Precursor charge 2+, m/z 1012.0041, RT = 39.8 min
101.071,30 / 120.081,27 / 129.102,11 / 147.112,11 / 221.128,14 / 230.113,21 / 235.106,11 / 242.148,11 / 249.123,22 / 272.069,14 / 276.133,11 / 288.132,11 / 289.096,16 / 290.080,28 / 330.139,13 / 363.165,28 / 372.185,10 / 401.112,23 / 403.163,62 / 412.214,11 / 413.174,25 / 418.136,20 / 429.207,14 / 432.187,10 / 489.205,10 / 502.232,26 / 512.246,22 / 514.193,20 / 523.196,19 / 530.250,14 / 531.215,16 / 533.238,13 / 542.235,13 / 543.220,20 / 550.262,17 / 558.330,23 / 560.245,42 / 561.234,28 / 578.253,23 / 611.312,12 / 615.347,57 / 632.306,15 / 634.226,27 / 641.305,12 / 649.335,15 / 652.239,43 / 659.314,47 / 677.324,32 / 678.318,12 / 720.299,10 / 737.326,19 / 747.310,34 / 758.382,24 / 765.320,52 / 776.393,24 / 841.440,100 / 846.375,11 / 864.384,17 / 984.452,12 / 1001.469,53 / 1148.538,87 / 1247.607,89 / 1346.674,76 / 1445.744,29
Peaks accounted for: 147.112 [y1], 615.347 [y6], 841.440 [y8], 1001.469 [y9], 1148.538 [y10], 1247.607 [y11], 1346.674 [y12], 1445.744 [y13], 249.123 [b2], 578.253 [b7], 677.324 [b8], 776.393 [b9], 129.102 [y1-18], 984.452 [y9-17], 288.132 [b3-18], 432.187 [b5-18], 489.205 [b6-18], 560.245 [b7-18], 659.314 [b8-18], 758.382 [b9-18], 221.128 [a2], 550.262 [a7], 101.071 [Q immonium], 120.081 [F immonium]
Possible identities:
1. FTGSGGAVVVFC(cam)PEGPSQVK, firm
Modifications: carbamidomethylation on C12
Formula: C90H139N23O28S
Theoretical neutral mass: 2021.9881 Da
Mass error: +2.8 ppm
Explained intensity: 51%
Backbone bonds with an ion: 9 of 19

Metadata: The sample originates from Arabidopsis thaliana. The digestion used trypsin. Measured on LTQ (HCD).